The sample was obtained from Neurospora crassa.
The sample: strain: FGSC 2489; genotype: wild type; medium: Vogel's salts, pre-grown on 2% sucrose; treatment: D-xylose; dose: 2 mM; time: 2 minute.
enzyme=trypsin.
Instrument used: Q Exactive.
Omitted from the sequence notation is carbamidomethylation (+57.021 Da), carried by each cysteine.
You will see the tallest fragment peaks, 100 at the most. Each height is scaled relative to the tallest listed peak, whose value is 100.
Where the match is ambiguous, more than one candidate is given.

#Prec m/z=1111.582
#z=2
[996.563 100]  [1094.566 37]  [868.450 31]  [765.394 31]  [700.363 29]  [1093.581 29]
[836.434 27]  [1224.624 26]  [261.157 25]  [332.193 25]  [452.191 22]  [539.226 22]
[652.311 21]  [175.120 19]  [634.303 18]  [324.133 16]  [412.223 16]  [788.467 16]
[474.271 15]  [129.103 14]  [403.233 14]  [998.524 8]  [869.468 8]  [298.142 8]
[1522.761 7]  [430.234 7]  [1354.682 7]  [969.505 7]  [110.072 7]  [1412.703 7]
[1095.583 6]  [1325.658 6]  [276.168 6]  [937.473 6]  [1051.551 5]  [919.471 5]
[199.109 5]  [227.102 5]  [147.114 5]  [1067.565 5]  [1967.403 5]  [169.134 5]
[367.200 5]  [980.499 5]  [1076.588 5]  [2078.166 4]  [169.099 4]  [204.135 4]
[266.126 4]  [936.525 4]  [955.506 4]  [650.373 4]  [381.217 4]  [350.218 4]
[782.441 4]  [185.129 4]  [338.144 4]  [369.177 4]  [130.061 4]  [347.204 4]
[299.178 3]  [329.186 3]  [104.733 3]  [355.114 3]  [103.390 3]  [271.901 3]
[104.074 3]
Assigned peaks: 147.11 -> y1 +K, 204.14 -> y2 +G, 261.16 -> y3 +G, 332.19 -> y4 +A, 403.23 -> y5 +A, 474.27 -> y6 +A, 700.36 -> y8 +PE, 868.45 -> y10 +PA, 969.51 -> y11 +T, 1224.62 -> y14 +PAS, 1325.66 -> y15 +T, 1412.70 -> y16 +S, 329.19 -> b3 +KAE, 430.23 -> b4 +T, 998.52 -> b10, 1095.58 -> b11 +P, 1354.68 -> b14 +AST, 1522.76 -> b16 +PA, 129.10 -> y1-H2O, 412.22 -> b4-H2O, 980.50 -> b10-H2O, 937.47 -> b20-NH3(2+), 298.14 -> APE internal, 367.20 -> TPAP internal, 369.18 -> APEA internal, 381.22 -> PSPV internal
Assignment: KAETPSPVSTPASTPAPEAAAGGK
How sure: 90%
Also possible: none close
PTMs: none | Elemental formula: C95H156N26O35 | Monoisotopic mass: 2221.1226 Da | Bonds covered: 15 of 23 | Taxon: Neurospora crassa | Neutral mass: 2221.149 Da | Order not shown by the fragments: K1-E3, P5-V8, A12-S13, P15-A16, P17-E18